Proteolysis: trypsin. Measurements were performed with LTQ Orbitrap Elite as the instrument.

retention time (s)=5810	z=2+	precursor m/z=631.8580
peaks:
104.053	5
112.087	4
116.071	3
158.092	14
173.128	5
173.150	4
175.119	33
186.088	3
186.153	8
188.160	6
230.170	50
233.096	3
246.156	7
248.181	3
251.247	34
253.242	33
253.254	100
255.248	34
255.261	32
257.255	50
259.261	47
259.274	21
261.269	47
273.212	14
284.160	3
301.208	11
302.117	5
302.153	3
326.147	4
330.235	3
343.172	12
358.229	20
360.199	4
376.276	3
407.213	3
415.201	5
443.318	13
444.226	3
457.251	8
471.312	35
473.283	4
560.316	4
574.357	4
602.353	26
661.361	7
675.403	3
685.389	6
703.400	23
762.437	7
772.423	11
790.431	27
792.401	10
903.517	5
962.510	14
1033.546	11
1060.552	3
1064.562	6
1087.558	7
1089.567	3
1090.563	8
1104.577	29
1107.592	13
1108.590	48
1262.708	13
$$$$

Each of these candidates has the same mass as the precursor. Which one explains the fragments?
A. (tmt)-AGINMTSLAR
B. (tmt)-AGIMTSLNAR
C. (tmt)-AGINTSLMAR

Candidate B, (tmt)-AGIMTSLNAR.

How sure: 0.99
Annotated peaks: 175.119 -> y1 | 246.156 -> y2 | 360.199 -> y3 | 473.283 -> y4 | 560.316 -> y5 | 661.361 -> y6 | 792.401 -> y7 | 962.510 -> y9 | 301.208 -> b1 | 358.229 -> b2 | 471.312 -> b3 | 602.353 -> b4 | 703.400 -> b5 | 790.431 -> b6 | 903.517 -> b7 | 158.092 -> y1-NH3 | 343.172 -> y3-NH3 | 685.389 -> b5-H2O | 772.423 -> b6-H2O | 273.212 -> a1 | 330.235 -> a2 | 443.318 -> a3 | 574.357 -> a4 | 675.403 -> a5 | 762.437 -> a6 | 1262.708 -> precursor | 302.153 -> int. GIM | 104.053 -> M immonium | 112.087 -> R-NH3 immonium | 230.170 -> tag ion